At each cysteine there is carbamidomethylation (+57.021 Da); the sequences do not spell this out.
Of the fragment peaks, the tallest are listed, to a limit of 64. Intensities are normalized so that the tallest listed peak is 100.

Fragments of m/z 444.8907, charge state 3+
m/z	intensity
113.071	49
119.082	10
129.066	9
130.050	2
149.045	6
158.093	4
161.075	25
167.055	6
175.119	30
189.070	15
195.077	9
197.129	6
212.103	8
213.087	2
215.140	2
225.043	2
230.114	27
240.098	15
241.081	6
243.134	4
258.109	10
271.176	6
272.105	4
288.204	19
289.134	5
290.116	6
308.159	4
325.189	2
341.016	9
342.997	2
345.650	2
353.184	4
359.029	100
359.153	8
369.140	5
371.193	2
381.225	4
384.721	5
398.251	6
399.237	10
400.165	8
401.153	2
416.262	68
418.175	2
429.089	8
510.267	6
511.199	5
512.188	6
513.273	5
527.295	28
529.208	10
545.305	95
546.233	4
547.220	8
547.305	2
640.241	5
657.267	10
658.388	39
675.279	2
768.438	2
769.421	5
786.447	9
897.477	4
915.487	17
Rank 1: GMTQEQLEQIR (prob. 99%)
Modified residues: none | Calculated monoisotopic mass: 1331.6503 Da | Precursor mass error: -0.1 ppm | Share of listed intensity explained: 65% | Backbone bonds with an ion: 9 of 10 | Protein: RIB43A-like with coiled-coils protein 2 (RIBC2, Q9H4K1) | Location: 280-290 | Protein's organism: Homo sapiens | Measured neutral mass: 1331.650 Da | Residues the ladder does not order: G1-M2
Peak assignments: {"175.12": "y1", "288.20": "y2", "416.26": "y3", "545.31": "y4", "658.39": "y5", "786.45": "y6", "915.49": "y7", "189.07": "b2", "290.12": "b3", "418.18": "b4", "547.22": "b5", "675.28": "b6", "158.09": "y1-NH3", "271.18": "y2-NH3", "398.25": "y3-H2O", "399.24": "y3-NH3", "527.30": "y4-H2O", "768.44": "y6-H2O", "769.42": "y6-NH3", "384.72": "y6-H2O++", "897.48": "y7-H2O", "513.27": "y8-H2O++", "272.11": "b3-H2O", "400.17": "b4-H2O", "401.15": "b4-NH3", "529.21": "b5-H2O", "657.27": "b6-H2O", "161.08": "a2", "212.10": "int. TQ-H2O", "215.14": "int. LE-CO", "230.11": "int. TQ", "240.10": "int. QE-H2O", "243.13": "int. LE", "258.11": "int. QE", "353.18": "int. EQL-H2O", "371.19": "int. EQL"}

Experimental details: The sample analysed here came from Homo sapiens. The digest was prepared with trypsin. The fragmentation method was HCD.